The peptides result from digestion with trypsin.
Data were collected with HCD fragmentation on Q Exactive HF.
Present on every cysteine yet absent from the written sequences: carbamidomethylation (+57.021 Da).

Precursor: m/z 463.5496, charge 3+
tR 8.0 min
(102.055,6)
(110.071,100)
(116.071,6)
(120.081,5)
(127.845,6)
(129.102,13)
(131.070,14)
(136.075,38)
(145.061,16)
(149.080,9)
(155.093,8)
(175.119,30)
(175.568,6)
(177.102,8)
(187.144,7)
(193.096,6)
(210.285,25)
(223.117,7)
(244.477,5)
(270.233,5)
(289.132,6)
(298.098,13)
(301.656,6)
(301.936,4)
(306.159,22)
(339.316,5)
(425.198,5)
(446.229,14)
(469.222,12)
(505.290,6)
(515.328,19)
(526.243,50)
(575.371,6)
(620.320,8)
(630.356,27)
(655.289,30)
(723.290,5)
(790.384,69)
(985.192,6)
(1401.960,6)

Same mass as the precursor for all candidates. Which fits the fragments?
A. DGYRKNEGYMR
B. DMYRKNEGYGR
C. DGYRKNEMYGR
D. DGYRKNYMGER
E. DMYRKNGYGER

Candidate A, DGYRKNEGYMR.

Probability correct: 0.99
Matched peaks:
175.119: y1
306.159: y2
469.222: y3
526.243: y4
655.289: y5
620.320: b5
289.132: y2-NH3
301.656: b5-H2O++
145.061: a2
505.290: int GYRK
102.055: Imm-E
136.075: Imm-Y